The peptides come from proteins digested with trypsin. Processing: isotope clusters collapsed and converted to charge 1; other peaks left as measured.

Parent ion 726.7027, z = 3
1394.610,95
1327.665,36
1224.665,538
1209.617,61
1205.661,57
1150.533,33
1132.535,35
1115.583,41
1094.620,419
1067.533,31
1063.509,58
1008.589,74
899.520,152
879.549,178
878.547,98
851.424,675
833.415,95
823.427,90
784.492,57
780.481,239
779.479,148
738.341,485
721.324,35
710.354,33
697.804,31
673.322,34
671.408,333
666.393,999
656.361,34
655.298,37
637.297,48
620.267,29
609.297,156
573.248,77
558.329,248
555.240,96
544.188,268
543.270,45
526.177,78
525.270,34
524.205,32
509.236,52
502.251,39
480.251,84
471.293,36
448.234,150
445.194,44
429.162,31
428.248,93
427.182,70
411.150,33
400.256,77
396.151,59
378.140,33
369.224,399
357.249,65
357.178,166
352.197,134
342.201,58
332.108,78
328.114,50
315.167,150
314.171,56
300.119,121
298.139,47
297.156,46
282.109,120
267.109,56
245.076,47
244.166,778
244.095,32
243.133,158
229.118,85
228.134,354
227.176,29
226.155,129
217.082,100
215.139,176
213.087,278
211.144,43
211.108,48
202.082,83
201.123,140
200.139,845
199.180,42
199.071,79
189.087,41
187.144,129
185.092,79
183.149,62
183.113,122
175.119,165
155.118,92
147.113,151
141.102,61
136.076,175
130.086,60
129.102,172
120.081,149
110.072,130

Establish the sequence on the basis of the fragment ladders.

At charge 3+, a precursor m/z of 726.7027 gives a neutral mass of 2177.086 Da.

y series, reading in from the C-terminus, initial value water plus a proton (19.018):
y1 147.113: +128.095 = K
y2 244.166: +97.053 = P
y3 357.249: +113.083 = L/I
y4 471.293: +114.044 = N
y5 558.329: +87.036 = S
y6 671.408: +113.079 = L/I
y7 784.492: +113.084 = L/I
y8 899.520: +115.028 = D
y10 1115.583: +216.063 = a mass that would fit D + T, or E + S
y12 1327.665: +212.082 = a mass that would fit D + P
Gap from the last y ion to MH+: 850.43 = residues left unassigned

Reading the b ions from the N-terminus, with a proton (1.007) as the start:
b2 215.139: +214.132 = a mass that would fit L/I + T
b4 480.251: +265.112 = a mass that would fit H + Q
b5 609.297: +129.046 = E
b6 738.341: +129.044 = E
b7 851.424: +113.083 = L/I
b9 1063.509: +212.085 = a mass that would fit D + P
b10 1150.533: +87.024 = S
b12 1394.610: +244.077 = a mass that would fit D + E, or M(+15.99) + P

Joining the ladders at b 1150.533 and y 899.520: 129.05 = E

Result: [gap 214.132][gap 265.112]EEL[gap 212.085]SEDLLSNLPK, incomplete where a mass is shown. L is written for L/I.

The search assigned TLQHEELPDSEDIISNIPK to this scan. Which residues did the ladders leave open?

214.132 = TL (calculated 214.132)
265.112 = QH (calculated 265.117)
212.085 = PD (calculated 212.080)
Calculated mass 2177.085 Da; observed 2177.086 Da.

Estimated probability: 99%
Fragment annotation:
mz,ion
110.072,immonium H
129.102,y1-H2O+
130.086,y1-NH3+
147.113,y1+
187.144,a2+
215.139,b2+
226.155,y2-H2O+
244.166,y2+
282.109,internal PDS-H2O
297.156,internal ISN-H2O
300.119,internal PDS
315.167,internal ISN
332.108,internal DSE
342.201,internal DII
357.249,y3+
378.140,internal HEE-H2O
396.151,internal HEE
428.248,internal IISN
429.162,internal PDSE
445.194,internal SEDI
471.293,y4+
480.251,b4+
509.236,internal HEEL
544.188,internal PDSED
558.329,y5+
609.297,b5+
671.408,y6+
697.804,b12++
738.341,b6+
784.492,y7+
823.427,a7+
833.415,b7-H2O+
851.424,b7+
899.520,y8+
1063.509,b9+
1115.583,y10+
1132.535,b10-H2O+
1150.533,b10+
1327.665,y12+
1394.610,b12+